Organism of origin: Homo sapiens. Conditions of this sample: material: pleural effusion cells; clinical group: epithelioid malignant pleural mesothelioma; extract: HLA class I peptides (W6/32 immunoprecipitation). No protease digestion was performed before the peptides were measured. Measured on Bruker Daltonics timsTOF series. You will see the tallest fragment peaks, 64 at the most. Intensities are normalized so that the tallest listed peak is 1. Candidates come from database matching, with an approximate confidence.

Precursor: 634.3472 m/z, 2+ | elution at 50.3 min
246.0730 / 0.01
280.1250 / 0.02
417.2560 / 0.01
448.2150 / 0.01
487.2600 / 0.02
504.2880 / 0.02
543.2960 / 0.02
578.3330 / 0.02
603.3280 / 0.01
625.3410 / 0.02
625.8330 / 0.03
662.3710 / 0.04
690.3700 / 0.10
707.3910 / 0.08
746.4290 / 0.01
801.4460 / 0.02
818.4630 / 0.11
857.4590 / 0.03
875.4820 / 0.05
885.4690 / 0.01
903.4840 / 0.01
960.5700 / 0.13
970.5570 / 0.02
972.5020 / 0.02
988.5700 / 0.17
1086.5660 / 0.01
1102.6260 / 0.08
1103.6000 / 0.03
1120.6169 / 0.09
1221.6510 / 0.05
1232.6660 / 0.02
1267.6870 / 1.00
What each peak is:
m/z 280.13: y2
m/z 578.33: y5
m/z 417.26: b3
m/z 504.29: b4
m/z 690.37: b5
m/z 818.46: b6
m/z 875.48: b7
m/z 988.57: b8
m/z 1102.63: b9
m/z 487.26: b4-NH3
m/z 801.45: b6-NH3
m/z 857.46: b7-H2O
m/z 970.56: b8-H2O
m/z 543.30: b9-NH3 2+
m/z 662.37: a5
m/z 960.57: a8
m/z 625.34: parent-H2O 2+
m/z 625.83: parent-NH3 2+
m/z 1267.69: parent
Possible sequences:
- RLFSWKGINF - high, 99%
Elemental formula: C62H90N16O13
Monoisotopic mass: 1266.6873 Da
Matched intensity: 84%
Bond coverage: 7 of 9
Organism: Homo sapiens
Observed mass: 1266.680 Da
Order not fixed by the main ion series: R1-F3